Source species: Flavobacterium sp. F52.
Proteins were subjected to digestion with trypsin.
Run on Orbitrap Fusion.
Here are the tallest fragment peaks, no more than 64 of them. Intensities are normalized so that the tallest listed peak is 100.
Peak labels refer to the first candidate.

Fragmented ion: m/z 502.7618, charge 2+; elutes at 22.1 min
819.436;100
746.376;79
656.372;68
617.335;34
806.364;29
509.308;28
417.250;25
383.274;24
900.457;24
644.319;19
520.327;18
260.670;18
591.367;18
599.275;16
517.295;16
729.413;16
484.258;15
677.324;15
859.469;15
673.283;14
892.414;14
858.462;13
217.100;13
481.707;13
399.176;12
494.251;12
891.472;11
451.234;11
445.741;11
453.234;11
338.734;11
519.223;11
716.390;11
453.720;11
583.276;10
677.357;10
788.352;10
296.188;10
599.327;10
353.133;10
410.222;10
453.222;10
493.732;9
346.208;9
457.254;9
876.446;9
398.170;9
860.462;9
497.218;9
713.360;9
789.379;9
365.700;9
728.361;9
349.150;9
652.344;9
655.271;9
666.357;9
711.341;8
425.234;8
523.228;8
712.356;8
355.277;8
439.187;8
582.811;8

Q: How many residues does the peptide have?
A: A total of 8 residues.

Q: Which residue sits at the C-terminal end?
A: K = lysine.

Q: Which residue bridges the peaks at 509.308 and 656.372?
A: Measured gap 147.064 versus residue mass 147.068: a match to phenylalanine (F).

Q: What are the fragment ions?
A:
ion	m/z
b3	349.150
int YFS	398.170
y6(2+)	410.222
y7(2+)	445.741
prec-NH3(2+)	494.251
y4	509.308
y5	656.372
y6	819.436

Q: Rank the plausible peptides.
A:
* NAYFSFKK (prob. 95%)